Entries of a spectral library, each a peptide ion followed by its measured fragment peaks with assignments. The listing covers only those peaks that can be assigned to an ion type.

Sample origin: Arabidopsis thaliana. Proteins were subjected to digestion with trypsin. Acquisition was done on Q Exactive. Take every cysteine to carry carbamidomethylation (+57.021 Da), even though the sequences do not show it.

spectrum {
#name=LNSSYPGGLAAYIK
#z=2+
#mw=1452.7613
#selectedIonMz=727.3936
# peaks
129.103  1494 = y1-H2O
130.087  362 = y1-NH3
136.077  2527 = immonium Y
147.114  1069 = y1
200.141  357 = a2
202.083  1249 = NS internal
211.109  616 = b2-NH3
228.135  2998 = b2
315.165  583 = b3
325.188  504 = PGGL internal
384.188  550 = b4-H2O
396.223  465 = PGGLA internal
423.263  516 = y3
445.263  569 = y9²⁺
467.265  1335 = PGGLAA internal
494.298  552 = y4
565.335  375 = y5
792.463  586 = y8
889.519  9999 = y9
1139.604  552 = y11
1226.638  605 = y12
1227.643  634 = y12 isotope
}
Assignment confidence: confident, 99%